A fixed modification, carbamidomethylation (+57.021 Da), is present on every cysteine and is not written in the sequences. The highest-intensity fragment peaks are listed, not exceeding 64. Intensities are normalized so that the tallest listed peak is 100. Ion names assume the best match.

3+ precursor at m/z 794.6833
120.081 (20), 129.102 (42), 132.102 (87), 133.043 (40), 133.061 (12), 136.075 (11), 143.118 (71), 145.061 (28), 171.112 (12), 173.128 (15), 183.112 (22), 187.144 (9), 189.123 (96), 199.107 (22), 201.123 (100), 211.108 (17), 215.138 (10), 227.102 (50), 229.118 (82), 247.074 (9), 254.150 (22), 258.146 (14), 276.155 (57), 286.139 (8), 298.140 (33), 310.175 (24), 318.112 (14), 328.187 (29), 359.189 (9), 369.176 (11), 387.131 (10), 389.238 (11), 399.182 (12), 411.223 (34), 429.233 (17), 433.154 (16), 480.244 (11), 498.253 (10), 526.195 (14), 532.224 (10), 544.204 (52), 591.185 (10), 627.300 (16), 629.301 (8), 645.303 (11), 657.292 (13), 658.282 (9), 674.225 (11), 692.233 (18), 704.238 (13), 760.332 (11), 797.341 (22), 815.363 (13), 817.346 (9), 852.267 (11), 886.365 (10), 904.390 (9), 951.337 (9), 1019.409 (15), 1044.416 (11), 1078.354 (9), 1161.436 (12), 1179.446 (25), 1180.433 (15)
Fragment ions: 201.123 (a2+), 189.123 (y2+), 132.102 (y1+), 229.118 (b2+), 276.155 (y3+), 544.204 (internal-PEAMD), 227.102 (internal-PE), 133.043 (imm. C(cam)), 411.223 (b4-H2O+), 298.140 (internal-PEA), 328.187 (b3+), 145.061 (internal-GS), 1179.446 (b11+), 310.175 (b3-H2O+), 199.107 (internal-PE-CO), 211.108 (b2-H2O+), 429.233 (b4+), 433.154 (internal-TSED), 627.300 (b6-H2O+), 1019.409 (b10+), 318.112 (internal-AMD), 258.146 (y3-H2O+), 657.292 (internal-PEAMDL), 171.112 (y2-H2O+), 1161.436 (b11-H2O+), 645.303 (b6+), 760.332 (b7+), 389.238 (y4+), 387.131 (internal-CPE), 215.138 (internal-TL), 498.253 (b5-H2O+), 817.346 (b8+), 247.074 (internal-MD), 904.390 (b9+), 359.189 (internal-GTLS), 187.144 (internal-TL-CO), 286.139 (internal-DLG)
Peptide: EVVTSEDGSDCPEAMDLGTLSGI, 99%
Modified residues: only the fixed ones; Elemental formula: C96H156N24O42S2; Calculated monoisotopic mass: 2381.0250 Da; Explained intensity: 70%; Cleavages seen: 13 of 22; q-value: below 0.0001; Protein: Fibrinogen alpha chain (FGA, P02671); Residues: 481-503; Organism: Homo sapiens; Measured neutral mass: 2381.028 Da; Residues whose order the peaks leave open: E1-V2, S5-E6, P12-T19

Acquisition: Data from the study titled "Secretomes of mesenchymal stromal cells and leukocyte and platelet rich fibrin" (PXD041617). The sample analysed here came from Homo sapiens. The sample: material: L-PRF conditioned medium; extract: conditioned medium, 3 kDa ultrafiltration. The peptides result from digestion with trypsin. Fragmentation by HCD; spectra measured on LTQ Orbitrap Elite.